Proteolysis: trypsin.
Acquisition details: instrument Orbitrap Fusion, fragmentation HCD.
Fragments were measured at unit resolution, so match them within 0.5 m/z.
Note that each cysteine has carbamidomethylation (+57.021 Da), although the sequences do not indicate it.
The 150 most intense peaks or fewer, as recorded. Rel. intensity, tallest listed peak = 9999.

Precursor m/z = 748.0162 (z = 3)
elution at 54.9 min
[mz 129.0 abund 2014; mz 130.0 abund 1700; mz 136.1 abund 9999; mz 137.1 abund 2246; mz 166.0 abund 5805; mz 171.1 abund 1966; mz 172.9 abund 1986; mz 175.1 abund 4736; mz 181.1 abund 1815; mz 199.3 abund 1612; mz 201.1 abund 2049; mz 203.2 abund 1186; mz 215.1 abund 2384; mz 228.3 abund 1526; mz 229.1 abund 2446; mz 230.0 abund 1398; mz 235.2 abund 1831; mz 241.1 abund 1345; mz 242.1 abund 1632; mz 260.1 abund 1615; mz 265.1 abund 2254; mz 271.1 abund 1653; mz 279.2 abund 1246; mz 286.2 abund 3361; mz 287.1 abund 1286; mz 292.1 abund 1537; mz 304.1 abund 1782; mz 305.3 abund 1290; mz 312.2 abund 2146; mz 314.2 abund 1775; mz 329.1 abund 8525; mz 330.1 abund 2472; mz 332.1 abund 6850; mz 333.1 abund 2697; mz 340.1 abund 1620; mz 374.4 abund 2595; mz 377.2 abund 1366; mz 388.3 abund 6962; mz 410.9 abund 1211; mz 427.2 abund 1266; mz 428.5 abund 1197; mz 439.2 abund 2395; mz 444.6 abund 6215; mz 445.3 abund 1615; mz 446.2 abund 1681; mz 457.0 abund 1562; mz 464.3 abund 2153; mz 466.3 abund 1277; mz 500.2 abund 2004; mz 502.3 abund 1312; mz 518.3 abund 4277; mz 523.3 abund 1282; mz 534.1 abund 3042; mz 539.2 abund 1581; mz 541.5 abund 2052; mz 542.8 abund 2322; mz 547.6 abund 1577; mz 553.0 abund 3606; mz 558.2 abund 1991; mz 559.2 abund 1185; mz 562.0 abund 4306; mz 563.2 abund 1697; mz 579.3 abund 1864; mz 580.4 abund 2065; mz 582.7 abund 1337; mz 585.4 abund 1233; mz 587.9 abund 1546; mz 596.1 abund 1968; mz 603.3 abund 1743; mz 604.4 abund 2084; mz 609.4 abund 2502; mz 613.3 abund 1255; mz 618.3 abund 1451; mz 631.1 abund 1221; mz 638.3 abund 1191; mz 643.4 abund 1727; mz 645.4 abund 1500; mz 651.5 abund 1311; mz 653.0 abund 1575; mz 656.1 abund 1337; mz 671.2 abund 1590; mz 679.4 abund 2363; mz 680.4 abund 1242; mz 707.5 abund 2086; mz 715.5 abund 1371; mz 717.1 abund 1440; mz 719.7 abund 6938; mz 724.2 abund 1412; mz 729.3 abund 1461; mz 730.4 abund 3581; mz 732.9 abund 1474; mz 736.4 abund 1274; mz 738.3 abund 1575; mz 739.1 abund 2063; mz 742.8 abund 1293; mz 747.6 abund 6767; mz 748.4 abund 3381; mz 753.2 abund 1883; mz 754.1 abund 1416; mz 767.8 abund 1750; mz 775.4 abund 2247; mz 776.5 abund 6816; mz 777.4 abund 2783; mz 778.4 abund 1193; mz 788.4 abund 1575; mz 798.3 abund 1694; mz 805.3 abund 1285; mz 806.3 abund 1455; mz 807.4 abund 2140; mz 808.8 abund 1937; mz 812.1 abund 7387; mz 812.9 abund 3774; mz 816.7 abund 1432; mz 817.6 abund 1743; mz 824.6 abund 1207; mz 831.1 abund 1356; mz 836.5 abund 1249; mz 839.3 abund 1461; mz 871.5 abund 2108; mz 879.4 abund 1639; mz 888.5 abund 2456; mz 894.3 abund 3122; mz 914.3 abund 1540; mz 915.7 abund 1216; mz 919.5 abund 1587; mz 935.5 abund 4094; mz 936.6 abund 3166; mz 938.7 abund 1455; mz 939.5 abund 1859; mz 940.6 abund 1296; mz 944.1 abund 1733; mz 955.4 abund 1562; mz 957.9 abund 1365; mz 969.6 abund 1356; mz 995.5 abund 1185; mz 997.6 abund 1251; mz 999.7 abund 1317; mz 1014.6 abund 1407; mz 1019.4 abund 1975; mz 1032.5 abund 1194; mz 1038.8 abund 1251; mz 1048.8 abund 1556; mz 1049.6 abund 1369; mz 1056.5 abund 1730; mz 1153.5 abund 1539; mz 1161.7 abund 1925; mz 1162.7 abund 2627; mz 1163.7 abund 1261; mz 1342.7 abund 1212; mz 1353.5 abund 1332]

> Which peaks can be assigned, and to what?
166.0 → y1 +M(+15.99)
329.1 → y2 +Y
805.3 → y6
935.5 → y16²⁺
638.3 → b6
775.4 → b7 +H
388.3 → b7²⁺
888.5 → b8 +I
562.0 → b10²⁺ +FS
719.7 → b13²⁺ +ISD
776.5 → b14²⁺ +N
812.1 → b15²⁺ +A
523.3 → b5-H2O
518.3 → b9²⁺ or b14³⁺
136.1 → Imm-Y

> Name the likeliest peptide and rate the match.
1. RSEAPPHIFSISDNAYQYM(+15.99) (prob. 99%)